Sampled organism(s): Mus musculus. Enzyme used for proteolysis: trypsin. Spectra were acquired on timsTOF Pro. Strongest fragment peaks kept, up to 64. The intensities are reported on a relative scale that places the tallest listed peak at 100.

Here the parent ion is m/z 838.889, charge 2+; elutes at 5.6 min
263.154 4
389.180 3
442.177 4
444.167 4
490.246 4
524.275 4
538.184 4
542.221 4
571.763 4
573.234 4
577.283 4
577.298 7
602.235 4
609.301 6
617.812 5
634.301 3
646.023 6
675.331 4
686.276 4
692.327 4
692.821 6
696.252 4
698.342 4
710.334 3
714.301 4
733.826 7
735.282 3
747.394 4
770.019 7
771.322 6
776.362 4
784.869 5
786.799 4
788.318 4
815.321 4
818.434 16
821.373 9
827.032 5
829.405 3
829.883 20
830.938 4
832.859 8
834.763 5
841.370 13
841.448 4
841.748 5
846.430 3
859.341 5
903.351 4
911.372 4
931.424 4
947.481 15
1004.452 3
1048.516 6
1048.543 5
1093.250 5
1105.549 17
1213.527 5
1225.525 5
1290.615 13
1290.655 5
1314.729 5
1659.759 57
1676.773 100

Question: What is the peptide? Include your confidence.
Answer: QEEGQGTEAGLESVSR 99%

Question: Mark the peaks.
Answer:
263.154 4 ?
389.180 3 ?
442.177 4 ?
444.167 4 b4
490.246 4 ?
524.275 4 ?
538.184 4 ?
542.221 4 ?
571.763 4 ?
573.234 4 ?
577.283 4 ?
577.298 7 y5
602.235 4 ?
609.301 6 ?
617.812 5 ?
634.301 3 ?
646.023 6 ?
675.331 4 ?
686.276 4 ?
692.327 4 ?
692.821 6 ?
696.252 4 ?
698.342 4 ?
710.334 3 y14^2+
714.301 4 ?
733.826 7 ?
735.282 3 ?
747.394 4 y7
770.019 7 ?
771.322 6 ?
776.362 4 ?
784.869 5 ?
786.799 4 ?
788.318 4 ?
815.321 4 ?
818.434 16 y8
821.373 9 ?
827.032 5 ?
829.405 3 ?
829.883 20 precursor-H2O^2+
830.938 4 ?
832.859 8 ?
834.763 5 ?
841.370 13 ?
841.448 4 ?
841.748 5 ?
846.430 3 ?
859.341 5 b8
903.351 4 ?
911.372 4 ?
931.424 4 ?
947.481 15 y9
1004.452 3 ?
1048.516 6 y10
1048.543 5 ?
1093.250 5 ?
1105.549 17 y11
1213.527 5 ?
1225.525 5 ?
1290.615 13 y13
1290.655 5 ?
1314.729 5 ?
1659.759 57 ?
1676.773 100 precursor

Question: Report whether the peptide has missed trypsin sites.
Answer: No.

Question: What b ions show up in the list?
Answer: b4 and b8.

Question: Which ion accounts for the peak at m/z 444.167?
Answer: Ion: b4. m/z: 444.167. Corresponds to the first 4 residues (QEEG), charge 1+.

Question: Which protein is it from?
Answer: Acrosin-binding protein (Acrbp, Q3V140), residues 231 to 246.